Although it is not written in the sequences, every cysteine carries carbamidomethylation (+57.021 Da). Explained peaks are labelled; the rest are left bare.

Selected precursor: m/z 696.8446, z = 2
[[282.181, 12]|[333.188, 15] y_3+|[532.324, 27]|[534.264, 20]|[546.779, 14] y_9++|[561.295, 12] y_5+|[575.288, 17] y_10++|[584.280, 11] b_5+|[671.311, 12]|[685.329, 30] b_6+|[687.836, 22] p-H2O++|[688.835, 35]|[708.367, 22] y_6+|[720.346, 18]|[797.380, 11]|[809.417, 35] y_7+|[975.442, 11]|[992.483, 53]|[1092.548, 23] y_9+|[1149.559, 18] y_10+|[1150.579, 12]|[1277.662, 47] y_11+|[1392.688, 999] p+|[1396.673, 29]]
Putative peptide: DKGPWTFIDASR
Est. probability: 99%
PTMs: none
Molecular formula: C63H93N17O19
Precursor error: -6.3 ppm
Backbone bonds with an ion: 7 of 11
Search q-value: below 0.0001
Organism: Akkermansia muciniphila
Observed mass: 1391.675 Da
Residues the ladder does not order: P4-W5, I8-D9, A10-R12

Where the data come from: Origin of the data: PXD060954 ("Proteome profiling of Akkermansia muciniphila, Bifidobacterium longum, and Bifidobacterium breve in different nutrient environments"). Species sampled: Akkermansia muciniphila ATCC BAA-835. Cell pellets lysed in 8 M urea, reduced, FASP alkylation and trypsin digestion, C18 ZipTip desalting; nanoElute C18 (25 cm Aurora) separation on a timsTOF Pro in positive DDA-PASEF mode; spectral counting (NSAF) quantification. The sample: strain: ATCC BAA-835; treatment: monoculture; medium: BHI base medium; material: cell pellet; time: 24 h. Proteins were digested with trypsin. Note that the instrument was timsTOF Pro.